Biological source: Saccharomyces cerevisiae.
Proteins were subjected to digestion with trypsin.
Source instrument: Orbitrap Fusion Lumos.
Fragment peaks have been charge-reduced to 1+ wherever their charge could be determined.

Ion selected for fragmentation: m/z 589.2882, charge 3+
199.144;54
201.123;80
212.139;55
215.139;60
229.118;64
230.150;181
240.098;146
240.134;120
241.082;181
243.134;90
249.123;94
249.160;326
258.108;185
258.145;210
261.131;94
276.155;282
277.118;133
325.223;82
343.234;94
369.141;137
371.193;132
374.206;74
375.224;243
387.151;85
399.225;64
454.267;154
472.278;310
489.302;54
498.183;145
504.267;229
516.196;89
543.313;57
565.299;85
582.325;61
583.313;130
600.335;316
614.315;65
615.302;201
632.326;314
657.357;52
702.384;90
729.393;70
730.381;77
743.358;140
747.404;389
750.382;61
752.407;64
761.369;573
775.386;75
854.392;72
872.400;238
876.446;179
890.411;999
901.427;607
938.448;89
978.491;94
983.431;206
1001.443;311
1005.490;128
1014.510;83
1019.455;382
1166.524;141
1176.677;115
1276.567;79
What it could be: {"TKLEQFEEEQEVEK": 0.99}
Calculated mass: 1764.8418 Da; Precursor error: +0.6 ppm; Bonds covered: 11 of 13; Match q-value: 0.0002; From protein: DnaJ-like protein 1 (DJP1, P40564); Neutral mass: 1764.843 Da
Peak labels: 201.12: int(EV-CO) | 212.14: b2-H2O | 215.14: int(LE-CO) | 229.12: int(EV) | 230.15: b2 | 240.10: int(EQ-H2O) | 243.13: int(LE) | 249.12: int(FE-CO) | 258.11: int(EQ) | 258.15: y2-H2O | 276.16: y2 | 277.12: int(FE) | 325.22: b3-H2O | 343.23: b3 | 369.14: int(EEQ-H2O) | 371.19: int(LEQ) | 374.21: b6²⁺ | 375.22: y3 | 387.15: int(EEQ) | 454.27: b4-H2O | 472.28: b4 | 504.27: y4 | 516.20: int(EEEQ) | 582.33: b5-H2O | 583.31: b5-NH3 | 600.34: b5 | 614.32: y5-H2O | 615.30: y5-NH3 | 632.33: y5 | 729.39: b6-H2O | 730.38: b6-NH3 | 743.36: y6-H2O | 747.40: b6 | 761.37: y6 | 872.40: y7-H2O | 876.45: b7 | 890.41: y7 | 1001.44: y8-H2O | 1005.49: b8 | 1019.46: y8 | 1166.52: y9 | 1276.57: y10-H2O